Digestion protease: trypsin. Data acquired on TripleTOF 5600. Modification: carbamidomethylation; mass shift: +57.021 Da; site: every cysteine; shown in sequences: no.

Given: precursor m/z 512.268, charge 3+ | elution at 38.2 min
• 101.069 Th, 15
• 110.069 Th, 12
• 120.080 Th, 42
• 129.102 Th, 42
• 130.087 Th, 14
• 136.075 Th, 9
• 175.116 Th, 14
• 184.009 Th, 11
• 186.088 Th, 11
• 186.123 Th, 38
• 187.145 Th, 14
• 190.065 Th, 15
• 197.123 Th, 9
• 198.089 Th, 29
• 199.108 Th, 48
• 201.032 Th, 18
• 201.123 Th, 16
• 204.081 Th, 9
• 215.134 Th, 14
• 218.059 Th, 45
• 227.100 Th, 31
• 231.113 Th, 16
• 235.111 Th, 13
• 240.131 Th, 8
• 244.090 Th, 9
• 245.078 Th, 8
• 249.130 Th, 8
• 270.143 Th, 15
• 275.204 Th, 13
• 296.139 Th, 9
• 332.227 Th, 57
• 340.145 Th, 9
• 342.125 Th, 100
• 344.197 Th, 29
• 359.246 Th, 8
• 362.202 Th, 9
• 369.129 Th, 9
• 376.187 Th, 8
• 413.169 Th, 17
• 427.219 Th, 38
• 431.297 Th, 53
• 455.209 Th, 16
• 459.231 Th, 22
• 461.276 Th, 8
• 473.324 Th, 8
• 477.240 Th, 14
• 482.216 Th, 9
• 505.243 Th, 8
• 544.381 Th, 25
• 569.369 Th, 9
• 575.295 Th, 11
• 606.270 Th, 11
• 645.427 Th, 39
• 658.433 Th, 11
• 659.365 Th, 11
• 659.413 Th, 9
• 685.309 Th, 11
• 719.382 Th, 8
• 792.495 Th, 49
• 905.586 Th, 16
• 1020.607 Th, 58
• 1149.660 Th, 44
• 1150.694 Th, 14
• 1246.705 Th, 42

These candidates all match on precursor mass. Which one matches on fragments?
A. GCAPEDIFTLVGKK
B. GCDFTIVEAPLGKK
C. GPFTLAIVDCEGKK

A

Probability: 0.99
Fragment annotation: [(1020.607, "y9"), (332.227, "y3"), (431.297, "y4"), (792.495, "y7"), (218.059, "b2"), (1149.660, "y10"), (1246.705, "y11"), (120.080, "imm(F)"), (129.102, "y1-H2O"), (645.427, "y6"), (544.381, "y5"), (413.169, "internal-APED"), (905.586, "y8"), (190.065, "a2"), (130.087, "y1-NH3"), (275.204, "y2"), (659.365, "y12^2"), (376.187, "internal-DIF"), (461.276, "internal-FTLV")]